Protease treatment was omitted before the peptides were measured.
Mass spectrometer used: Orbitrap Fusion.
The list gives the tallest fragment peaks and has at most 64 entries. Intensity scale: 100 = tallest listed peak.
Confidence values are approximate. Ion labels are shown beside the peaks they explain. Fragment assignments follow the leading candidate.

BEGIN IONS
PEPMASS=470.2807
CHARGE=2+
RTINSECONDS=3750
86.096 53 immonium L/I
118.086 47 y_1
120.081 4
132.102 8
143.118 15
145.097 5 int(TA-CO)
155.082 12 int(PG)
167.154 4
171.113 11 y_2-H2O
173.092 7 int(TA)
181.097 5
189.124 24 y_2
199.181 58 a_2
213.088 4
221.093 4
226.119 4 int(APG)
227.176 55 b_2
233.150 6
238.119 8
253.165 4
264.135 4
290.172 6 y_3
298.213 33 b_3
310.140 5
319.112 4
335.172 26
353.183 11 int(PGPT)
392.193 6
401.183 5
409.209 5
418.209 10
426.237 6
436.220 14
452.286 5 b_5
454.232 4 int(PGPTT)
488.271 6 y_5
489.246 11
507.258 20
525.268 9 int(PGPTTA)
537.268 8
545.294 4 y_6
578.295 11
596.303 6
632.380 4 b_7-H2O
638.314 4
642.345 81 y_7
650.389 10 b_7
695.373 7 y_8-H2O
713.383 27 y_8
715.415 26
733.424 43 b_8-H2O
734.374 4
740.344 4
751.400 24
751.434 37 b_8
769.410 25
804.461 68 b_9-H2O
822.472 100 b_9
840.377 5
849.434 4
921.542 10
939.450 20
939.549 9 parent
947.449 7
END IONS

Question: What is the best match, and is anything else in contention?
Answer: LIAPGPTTAV (confidence 99%)

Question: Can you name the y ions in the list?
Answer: y1, y2, y3, y5, y6, y7 and y8.

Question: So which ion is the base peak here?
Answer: m/z 822.472 is b_9: the first 9 residues (LIAPGPTTA), charge 1+.

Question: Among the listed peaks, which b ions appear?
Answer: b2, b3, b5, b7, b8 and b9.

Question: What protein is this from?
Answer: Protein wntless homolog (WLS, Q5T9L3), residues 34 to 43.